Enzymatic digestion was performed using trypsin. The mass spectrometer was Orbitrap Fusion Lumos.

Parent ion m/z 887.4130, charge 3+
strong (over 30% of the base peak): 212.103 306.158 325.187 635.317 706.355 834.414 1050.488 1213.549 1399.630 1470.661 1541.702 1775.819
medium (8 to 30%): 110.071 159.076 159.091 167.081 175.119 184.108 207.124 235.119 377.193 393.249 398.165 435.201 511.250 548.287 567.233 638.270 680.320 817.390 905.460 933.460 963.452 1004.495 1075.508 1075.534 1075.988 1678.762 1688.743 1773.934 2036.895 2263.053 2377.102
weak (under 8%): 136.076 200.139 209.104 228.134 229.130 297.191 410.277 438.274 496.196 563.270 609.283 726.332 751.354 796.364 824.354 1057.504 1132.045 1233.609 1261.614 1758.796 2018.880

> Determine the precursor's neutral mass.
2659.217 Da, obtained as 3 × (m/z − 1.00728).

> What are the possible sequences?
DAPNLIC(+57.02)TPHAAWYSEQASIEMR - 99%

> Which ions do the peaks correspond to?
* 110.071 = H immonium
* 136.076 = Y immonium
* 159.076 = a2
* 159.091 = W immonium
* 175.119 = y1
* 184.108 = internal PN-28
* 200.139 = internal NL-28
* 207.124 = internal PH-28
* 209.104 = internal HA
* 212.103 = internal PN
* 228.134 = internal NL
* 235.119 = internal PH
* 306.158 = y2
* 325.187 = internal PNL
* 377.193 = internal PHAA
* 398.165 = b4
* 435.201 = y3
* 496.196 = internal C(+57.02)TPH
* 511.250 = b5
* 548.287 = y4
* 563.270 = internal PHAAW
* 635.317 = y5
* 706.355 = y6
* 726.332 = internal PHAAWY
* 817.390 = y7-17
* 834.414 = y7
* 963.452 = y8
* 1050.488 = y9
* 1132.045 = y19(2+)
* 1213.549 = y10
* 1399.630 = y11
* 1470.661 = y12
* 1541.702 = y13
* 1678.762 = y14
* 1758.796 = y15-17
* 1775.819 = y15
* 2018.880 = y17-18
* 2036.895 = y17
* 2263.053 = y19
* 2377.102 = y20

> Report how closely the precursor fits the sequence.
m/z (calc) = 887.4126; error = +0.5 ppm.

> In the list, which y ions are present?
y1, y2, y3, y4, y5, y6, y7, y8, y9, y10, y11, y12, y13, y14, y15, y17, y19 and y20.